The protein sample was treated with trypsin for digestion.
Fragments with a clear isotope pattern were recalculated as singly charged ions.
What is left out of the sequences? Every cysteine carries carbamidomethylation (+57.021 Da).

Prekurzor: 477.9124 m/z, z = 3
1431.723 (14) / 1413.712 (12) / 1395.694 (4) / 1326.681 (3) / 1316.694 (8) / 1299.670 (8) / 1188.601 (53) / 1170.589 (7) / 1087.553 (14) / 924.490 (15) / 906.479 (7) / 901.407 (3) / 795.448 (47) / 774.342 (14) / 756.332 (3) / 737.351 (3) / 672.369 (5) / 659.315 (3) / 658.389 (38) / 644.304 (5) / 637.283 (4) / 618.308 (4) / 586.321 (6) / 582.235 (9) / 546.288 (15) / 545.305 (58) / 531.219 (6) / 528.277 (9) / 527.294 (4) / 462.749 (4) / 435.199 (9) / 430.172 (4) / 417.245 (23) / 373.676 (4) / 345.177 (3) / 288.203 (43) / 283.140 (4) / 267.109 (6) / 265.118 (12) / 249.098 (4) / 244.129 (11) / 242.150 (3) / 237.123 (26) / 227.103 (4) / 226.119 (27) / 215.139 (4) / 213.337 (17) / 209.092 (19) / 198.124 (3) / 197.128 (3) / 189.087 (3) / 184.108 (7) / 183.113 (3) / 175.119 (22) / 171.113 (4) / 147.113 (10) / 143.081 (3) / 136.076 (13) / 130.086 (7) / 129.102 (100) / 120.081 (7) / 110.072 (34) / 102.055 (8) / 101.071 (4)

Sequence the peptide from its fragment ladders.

The precursor at m/z 477.9124, charge 3+, has a neutral mass of 1430.715 Da.

Reading from the C-terminal end, the y series starts at water plus a proton (19.018):
y1 175.119: +156.101 = R
y2 288.203: +113.084 = L/I
y3 417.245: +129.042 = E
y4 545.305: +128.060 = Q
y5 658.389: +113.084 = L/I
y6 795.448: +137.059 = H
y7 924.490: +129.042 = E
y8 1087.553: +163.063 = Y
y9 1188.601: +101.048 = T
y10 1316.694: +128.093 = K
From: last y ion; to: whole peptide (MH+); difference: 115.03 = D

b ladder, starting at 1.007 for a proton, read from the N-terminus:
b2 244.129: +243.122 = a gap (could be D + K, or R + S, in either order)
b3 345.177: +101.048 = T
b5 637.283: +292.106 = a gap (could be E + Y, in either order)
b6 774.342: +137.059 = H

The peptide that matches is DKTYEHIQELR, with a calculated mass of 1430.715 Da. Note that the steps do not separate L from I.

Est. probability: 99%
Ions assigned: imm. Q (101.071); imm. E (102.055); imm. H (110.072); imm. Y (136.076); y1 (175.119); b2-H2O (226.119); b2-NH3 (227.103); int. TY-CO (237.123); int. IQ (242.150); b2 (244.129); int. EH-H2O (249.098); int. TY (265.118); int. EH (267.109); y2 (288.203); b3 (345.177); y3 (417.245); int. YEH (430.172); y7^2+ (462.749); y4-H2O (527.294); y4-NH3 (528.277); int. TYEH (531.219); y4 (545.305); b5 (637.283); y5 (658.389); b6-H2O (756.332); b6 (774.342); y6 (795.448); y7-H2O (906.479); y7 (924.490); y8 (1087.553); y9-H2O (1170.589); y9 (1188.601); y10-NH3 (1299.670); y10 (1316.694); prec (1431.723)